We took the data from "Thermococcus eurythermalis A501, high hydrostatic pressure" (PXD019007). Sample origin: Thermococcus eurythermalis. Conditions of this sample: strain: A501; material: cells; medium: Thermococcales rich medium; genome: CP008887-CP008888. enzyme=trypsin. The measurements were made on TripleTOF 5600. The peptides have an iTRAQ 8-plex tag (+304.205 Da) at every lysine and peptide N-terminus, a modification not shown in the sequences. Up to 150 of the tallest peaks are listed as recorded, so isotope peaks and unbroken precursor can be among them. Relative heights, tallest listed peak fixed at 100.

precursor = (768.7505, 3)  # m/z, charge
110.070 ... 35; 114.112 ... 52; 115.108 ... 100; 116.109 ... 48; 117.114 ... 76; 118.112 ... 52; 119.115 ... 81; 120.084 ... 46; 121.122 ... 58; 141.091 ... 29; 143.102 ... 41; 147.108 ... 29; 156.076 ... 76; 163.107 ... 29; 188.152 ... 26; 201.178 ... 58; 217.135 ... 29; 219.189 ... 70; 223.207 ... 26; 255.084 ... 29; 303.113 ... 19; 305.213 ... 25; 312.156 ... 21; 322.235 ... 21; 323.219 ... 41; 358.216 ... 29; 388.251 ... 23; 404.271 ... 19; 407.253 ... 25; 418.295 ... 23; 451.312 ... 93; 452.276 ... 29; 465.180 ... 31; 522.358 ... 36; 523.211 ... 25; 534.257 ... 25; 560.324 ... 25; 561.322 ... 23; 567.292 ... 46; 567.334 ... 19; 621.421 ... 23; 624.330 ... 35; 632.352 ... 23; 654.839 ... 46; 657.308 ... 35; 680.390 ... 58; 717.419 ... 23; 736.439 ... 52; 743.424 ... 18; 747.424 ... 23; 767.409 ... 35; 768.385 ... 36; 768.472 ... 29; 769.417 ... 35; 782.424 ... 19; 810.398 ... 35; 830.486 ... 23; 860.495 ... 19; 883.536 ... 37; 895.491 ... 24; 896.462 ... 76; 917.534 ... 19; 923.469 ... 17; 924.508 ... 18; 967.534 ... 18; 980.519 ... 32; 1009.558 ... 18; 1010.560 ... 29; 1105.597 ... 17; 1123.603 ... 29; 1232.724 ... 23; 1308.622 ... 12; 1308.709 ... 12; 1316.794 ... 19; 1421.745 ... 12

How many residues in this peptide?
15 amino acid residues.

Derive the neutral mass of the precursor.
It comes to 2303.230 Da, via (m/z − 1.00728) × 3.

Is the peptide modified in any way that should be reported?
No modification to report.

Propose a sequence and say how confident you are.
1. FTVDELNNAIFDVAK, probability 90%

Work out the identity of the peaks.
tag reporter 114.11 | tag reporter 115.11 | tag reporter 116.11 | tag reporter 117.11 | tag reporter 118.11 | tag reporter 119.12 | tag reporter 121.12 | tag ion 305.21 | y1 451.31 | b1 452.28 | y2 522.36 | y3 621.42 | y4 736.44 | y5 883.54 | b5 896.46 | b6 1009.56 | b7-H2O 1105.60 | b7 1123.60 | b10 1421.75

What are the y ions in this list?
y1, y2, y3, y4 and y5.

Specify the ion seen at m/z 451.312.
At m/z 451.312 the ion is y1, which denotes the last residue (K), charge 1+.

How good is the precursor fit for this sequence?
A theoretical m/z of 768.7614 puts the error at -14.1 ppm.

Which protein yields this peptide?
Lysine--tRNA ligase (lysS, A0A097QRC8), residues 466 to 480.